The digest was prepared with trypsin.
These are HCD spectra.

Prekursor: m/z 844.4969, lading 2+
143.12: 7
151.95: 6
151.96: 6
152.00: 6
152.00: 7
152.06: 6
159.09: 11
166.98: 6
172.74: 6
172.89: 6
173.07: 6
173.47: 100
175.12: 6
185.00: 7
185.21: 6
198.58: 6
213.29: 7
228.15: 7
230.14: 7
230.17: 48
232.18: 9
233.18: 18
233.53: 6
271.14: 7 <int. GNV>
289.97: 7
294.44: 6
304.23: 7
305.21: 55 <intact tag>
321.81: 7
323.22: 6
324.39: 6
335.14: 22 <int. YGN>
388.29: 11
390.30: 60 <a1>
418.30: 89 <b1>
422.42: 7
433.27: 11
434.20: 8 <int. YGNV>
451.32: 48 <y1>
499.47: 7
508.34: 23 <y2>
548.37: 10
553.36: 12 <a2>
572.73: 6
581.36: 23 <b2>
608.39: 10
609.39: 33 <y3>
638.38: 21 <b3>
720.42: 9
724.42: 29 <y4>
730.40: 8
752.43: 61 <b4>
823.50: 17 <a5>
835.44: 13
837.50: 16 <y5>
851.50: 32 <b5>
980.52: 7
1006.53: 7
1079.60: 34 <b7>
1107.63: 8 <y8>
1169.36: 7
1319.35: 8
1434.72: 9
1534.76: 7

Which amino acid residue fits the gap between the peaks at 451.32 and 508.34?
Observed 57.02, residue mass 57.02, matched to glycine (G).

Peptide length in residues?
It has 10 residues.

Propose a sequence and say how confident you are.
1) [iTRAQ8plex]-IYGNVIDTGK[iTRAQ8plex] (confidence 99%)